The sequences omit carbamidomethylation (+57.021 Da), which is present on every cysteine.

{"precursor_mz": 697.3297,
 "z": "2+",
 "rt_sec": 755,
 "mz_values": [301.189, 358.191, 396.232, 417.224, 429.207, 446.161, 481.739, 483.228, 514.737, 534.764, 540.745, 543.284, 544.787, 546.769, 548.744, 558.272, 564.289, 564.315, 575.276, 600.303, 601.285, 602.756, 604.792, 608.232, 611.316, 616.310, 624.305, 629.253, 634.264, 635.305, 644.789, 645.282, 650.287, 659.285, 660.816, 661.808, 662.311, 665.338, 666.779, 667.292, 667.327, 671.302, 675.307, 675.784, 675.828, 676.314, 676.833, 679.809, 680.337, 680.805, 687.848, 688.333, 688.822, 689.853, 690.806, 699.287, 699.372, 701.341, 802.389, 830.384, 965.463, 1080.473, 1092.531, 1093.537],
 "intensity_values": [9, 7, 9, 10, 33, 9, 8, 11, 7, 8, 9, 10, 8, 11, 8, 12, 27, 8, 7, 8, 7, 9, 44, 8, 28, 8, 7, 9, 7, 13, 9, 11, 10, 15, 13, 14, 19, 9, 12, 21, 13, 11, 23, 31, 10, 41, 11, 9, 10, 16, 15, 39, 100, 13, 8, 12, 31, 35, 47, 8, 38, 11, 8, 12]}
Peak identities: 417.224 -> y3 +NQR | 564.289 -> y4 +F | 701.341 -> y5 +H | 802.389 -> y6 +T | 965.463 -> y7 +Y | 483.228 -> y7++ | 1080.473 -> y8 +D | 540.745 -> y8++ | 604.792 -> y9++ +K | 661.808 -> y10++ +N | 429.207 -> b4 | 830.384 -> b7 +YTH | 675.307 -> b6-H2O | 688.333 -> prec-H2O++ | 688.822 -> prec-NH3++ | 662.311 -> y10++ 13C
Possible peptides:
1. ANKDYTHFNQR (high, 99%)
Modifications: none
Precursor error: -6.2 ppm
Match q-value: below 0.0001
Measured neutral mass: 1392.645 Da

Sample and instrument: In terms of species, the sample is from Flavobacterium sp. F52. The sample: strain: DSM2064 (UW101); material: whole cells; medium: minimal A medium with glucose. Proteolysis was carried out with trypsin. Data acquired on Orbitrap Fusion.